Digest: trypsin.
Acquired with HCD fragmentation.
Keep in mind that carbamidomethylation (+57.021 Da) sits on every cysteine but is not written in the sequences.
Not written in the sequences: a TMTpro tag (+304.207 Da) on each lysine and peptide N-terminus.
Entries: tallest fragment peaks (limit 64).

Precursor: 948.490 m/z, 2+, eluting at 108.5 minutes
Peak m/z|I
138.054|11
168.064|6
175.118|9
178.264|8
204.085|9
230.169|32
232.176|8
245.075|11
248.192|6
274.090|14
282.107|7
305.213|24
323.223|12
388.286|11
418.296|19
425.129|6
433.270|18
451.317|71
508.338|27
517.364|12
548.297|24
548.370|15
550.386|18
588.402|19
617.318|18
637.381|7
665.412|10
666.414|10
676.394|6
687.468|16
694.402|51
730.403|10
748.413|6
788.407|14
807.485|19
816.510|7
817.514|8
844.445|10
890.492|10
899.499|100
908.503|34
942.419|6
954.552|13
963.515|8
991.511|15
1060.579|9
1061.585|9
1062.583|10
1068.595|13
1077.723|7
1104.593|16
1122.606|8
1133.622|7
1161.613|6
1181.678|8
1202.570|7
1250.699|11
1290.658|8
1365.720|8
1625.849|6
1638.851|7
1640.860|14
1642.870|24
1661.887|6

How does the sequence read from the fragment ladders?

From precursor m/z 948.490 and charge 2+, the neutral mass comes to 1894.965 Da.

In the y series, reading runs from the C-terminus and begins at water plus a proton (19.018):
y1 451.317: +432.299 = K(+304.21)
y2 508.338: +57.021 = G
y3 637.381: +129.043 = E
y4 694.402: +57.021 = G
y5 807.485: +113.083 = L/I
y6 954.552: +147.067 = F
y7 1068.595: +114.043 = N
y8 1181.678: +113.083 = L/I
From the end of the y ladder to the whole peptide (MH+): 714.29 = a gap of unknown composition

Reading the b ions from the N-terminus, with a proton (1.007) as the start:
b1 433.270: +432.263 = Q with the terminal +304.21
b2 548.297: +115.027 = D
b? 942.419: +394.122 = a gap of unknown composition
b? 1202.570: +260.151 = possibly F + L/I (order not shown)

Between the cleavages of b 548.297 and y 1181.678, by the precursor mass: 167.00 = S(+79.97)

The peptide assignment is QDS[+79.9663]LNFIGEGK, for which the calculated mass is 1894.969 Da. These steps cannot tell L from I.

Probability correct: 99%
Annotation:
m/z 305.213: tag ion
m/z 433.270: b_1
m/z 451.317: y_1
m/z 508.338: y_2
m/z 548.297: b_2
m/z 617.318: b_3-H3PO4
m/z 637.381: y_3
m/z 676.394: y_4-H2O
m/z 694.402: y_4
m/z 730.403: b_4-H3PO4
m/z 807.485: y_5
m/z 844.445: b_5-H3PO4
m/z 899.499: precursor-H3PO4(2+)
m/z 942.419: b_5
m/z 954.552: y_6
m/z 991.511: b_6-H3PO4
m/z 1068.595: y_7
m/z 1104.593: b_7-H3PO4
m/z 1161.613: b_8-H3PO4
m/z 1181.678: y_8
m/z 1202.570: b_7
m/z 1250.699: y_9-H3PO4
m/z 1290.658: b_9-H3PO4
m/z 1365.720: y_10-H3PO4